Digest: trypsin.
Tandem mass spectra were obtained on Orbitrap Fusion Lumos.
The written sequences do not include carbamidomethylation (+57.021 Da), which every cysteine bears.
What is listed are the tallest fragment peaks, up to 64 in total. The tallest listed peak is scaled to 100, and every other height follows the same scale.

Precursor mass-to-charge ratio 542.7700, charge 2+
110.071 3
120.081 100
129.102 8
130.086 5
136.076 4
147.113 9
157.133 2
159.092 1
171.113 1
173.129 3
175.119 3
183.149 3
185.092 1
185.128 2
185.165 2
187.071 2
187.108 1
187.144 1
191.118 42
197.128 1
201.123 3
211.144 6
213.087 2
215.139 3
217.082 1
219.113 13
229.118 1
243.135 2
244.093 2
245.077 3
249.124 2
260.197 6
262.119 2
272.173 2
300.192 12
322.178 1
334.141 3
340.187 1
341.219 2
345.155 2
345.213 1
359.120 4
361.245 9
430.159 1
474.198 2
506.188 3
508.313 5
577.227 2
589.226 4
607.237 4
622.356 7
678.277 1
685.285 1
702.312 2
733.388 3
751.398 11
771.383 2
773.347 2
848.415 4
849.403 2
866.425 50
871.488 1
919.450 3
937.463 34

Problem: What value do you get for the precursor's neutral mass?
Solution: (m/z − 1.00728) × 2 = 1083.525 Da.

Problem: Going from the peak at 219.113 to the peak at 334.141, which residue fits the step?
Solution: Gap 115.028: aspartate (D), residue mass 115.027.

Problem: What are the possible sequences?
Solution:
  FADENFTLK (firm, 99%)

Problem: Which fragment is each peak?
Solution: 120.08 imm F; 129.10 y1-18; 130.09 y1-17; 147.11 y1; 187.07 int. AD; 187.14 int. TL-28; 191.12 a2; 197.13 int. TL-18; 215.14 int. TL; 217.08 int. DE-28; 219.11 b2; 244.09 int. EN; 245.08 int. DE; 249.12 int. FT; 260.20 y2; 262.12 int. NF; 334.14 b3; 359.12 int. DEN; 361.25 y3; 430.16 int. ADEN; 506.19 int. DENF; 508.31 y4; 577.23 b5; 622.36 y5; 733.39 y6-18; 751.40 y6; 848.42 y7-18; 849.40 y7-17; 866.43 y7; 919.45 y8-18; 937.46 y8

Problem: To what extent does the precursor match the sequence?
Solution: Calc. m/z 542.7691, error +1.6 ppm.